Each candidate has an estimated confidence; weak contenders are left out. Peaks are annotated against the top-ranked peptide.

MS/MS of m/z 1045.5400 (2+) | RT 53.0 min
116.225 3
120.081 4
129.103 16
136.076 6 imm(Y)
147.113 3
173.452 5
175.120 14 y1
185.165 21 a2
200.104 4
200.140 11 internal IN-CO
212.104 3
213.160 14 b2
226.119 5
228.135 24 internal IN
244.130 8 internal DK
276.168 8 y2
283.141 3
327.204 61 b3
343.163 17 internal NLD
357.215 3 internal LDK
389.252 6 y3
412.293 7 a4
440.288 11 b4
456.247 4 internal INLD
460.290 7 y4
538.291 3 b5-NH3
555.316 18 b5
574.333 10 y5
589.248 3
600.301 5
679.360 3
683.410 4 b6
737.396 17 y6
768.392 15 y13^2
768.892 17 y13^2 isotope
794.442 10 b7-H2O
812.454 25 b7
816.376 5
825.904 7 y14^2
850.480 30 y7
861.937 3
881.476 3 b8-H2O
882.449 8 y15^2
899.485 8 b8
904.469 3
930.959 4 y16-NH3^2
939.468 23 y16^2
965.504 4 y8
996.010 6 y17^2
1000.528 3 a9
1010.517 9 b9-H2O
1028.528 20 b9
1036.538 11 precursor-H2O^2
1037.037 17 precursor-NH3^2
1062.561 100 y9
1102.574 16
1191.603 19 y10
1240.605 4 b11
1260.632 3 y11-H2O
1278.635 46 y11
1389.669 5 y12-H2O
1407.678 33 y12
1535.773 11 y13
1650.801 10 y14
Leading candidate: VINLDKESEPDIYNAITR - 0.99
Elemental formula: C91H148N24O32
Theoretical neutral mass: 2089.0691 Da
Precursor error: -1.8 ppm
Intensity explained: 89%
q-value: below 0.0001

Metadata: Experimental condition: organism: mouse cecal microbiota; treatment: 100% U-13C glucose labelling; medium: deoxygenated M9 medium with 0.3 g/L sodium thioglycolate; setting: anaerobic incubation. The peptides come from proteins digested with trypsin. Mass spectrometer: Orbitrap Fusion Lumos. Fragmentation method: HCD.